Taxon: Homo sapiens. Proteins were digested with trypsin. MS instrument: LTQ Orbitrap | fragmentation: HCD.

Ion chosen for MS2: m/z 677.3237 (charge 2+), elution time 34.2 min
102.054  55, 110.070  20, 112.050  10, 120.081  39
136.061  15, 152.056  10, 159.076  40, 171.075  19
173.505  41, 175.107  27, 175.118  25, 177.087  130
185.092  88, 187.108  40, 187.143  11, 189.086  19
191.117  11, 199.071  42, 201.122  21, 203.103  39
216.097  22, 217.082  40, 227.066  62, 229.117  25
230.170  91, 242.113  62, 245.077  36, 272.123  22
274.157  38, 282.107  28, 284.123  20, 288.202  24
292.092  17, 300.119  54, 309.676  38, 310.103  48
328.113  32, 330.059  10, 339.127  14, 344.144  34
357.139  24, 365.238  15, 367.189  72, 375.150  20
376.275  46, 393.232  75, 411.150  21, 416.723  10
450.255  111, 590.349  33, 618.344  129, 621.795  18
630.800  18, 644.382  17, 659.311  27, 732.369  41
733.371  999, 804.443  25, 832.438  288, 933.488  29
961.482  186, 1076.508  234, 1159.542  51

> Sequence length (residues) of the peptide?
Residues: 11.

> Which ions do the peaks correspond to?
y2 +TG 177.087
b1 +[TMT6plex]-Y 393.232
b2 +G 450.255
b4 +PA 618.344
b5 +D 733.371
b6 +V 832.438
b7 +E 961.482
b8 +D 1076.508
y2-H2O 159.076
y4-H2O 375.150
b9-H2O 1159.542
a1 365.238
a4 590.349
a6 804.443
a7 933.488
internal TT-CO 175.107
internal TT-H2O 185.092
internal DT-CO 189.086
internal DT-H2O 199.071
internal VE-CO 201.122
internal TT 203.103
internal DT 217.082
internal ED-H2O 227.066
internal VE 229.117
internal ED 245.077
internal PAD 284.123
internal DVE 344.144
Imm-E 102.054
cleaved tag 230.170

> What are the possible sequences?
[TMT6plex]-YGPADVEDTTG
Assignment confidence: confident